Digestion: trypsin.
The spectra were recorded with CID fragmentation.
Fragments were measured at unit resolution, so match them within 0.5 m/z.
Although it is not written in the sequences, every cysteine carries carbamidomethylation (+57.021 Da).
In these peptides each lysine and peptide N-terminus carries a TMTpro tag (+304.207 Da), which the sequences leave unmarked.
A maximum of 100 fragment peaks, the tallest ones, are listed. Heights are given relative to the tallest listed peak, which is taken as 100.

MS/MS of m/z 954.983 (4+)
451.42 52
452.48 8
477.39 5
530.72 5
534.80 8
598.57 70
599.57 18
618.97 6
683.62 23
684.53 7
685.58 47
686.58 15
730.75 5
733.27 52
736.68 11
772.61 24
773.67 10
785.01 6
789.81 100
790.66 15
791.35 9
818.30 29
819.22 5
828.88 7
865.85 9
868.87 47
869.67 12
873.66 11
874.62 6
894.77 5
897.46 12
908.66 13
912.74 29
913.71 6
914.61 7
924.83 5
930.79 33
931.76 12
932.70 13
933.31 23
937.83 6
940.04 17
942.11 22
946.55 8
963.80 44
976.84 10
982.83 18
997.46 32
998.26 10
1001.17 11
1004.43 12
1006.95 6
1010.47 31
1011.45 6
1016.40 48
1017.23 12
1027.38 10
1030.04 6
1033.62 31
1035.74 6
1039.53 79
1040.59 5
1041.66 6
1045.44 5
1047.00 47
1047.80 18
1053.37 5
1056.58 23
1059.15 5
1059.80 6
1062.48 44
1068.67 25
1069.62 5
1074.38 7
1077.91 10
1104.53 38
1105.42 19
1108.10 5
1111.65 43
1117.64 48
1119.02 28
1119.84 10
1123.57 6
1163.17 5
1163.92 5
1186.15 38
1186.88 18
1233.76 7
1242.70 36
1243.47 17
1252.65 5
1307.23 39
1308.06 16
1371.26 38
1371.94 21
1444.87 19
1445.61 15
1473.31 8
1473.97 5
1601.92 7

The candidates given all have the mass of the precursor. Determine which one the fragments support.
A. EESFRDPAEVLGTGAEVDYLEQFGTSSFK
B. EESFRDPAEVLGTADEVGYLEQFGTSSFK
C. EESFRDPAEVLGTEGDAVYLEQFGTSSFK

(A)

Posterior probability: 99%
Peak assignments: b11++ at 789.81; y2 at 598.57; b10++ at 733.27; y1 at 451.42; y3 at 685.58; b17++ at 1047.00; b13++ at 868.87; b18++ at 1104.53; y6 at 930.79; b16++ at 997.46; y6-H2O at 912.74; b12++ at 818.30; b6 at 1068.67; y4 at 772.61; b9++ at 683.62; y2 isotope at 599.57; y3 isotope at 686.58; b15++ at 932.70; b14++ at 897.46; y6 isotope at 931.76; y5 at 873.66; y4 isotope at 773.67; y7 at 1077.91; y1 isotope at 452.48; y5 isotope at 874.62; y16++ at 1041.66; b8++ at 618.97; y7-H2O at 1059.80; b5++ at 477.39; b6 isotope at 1069.62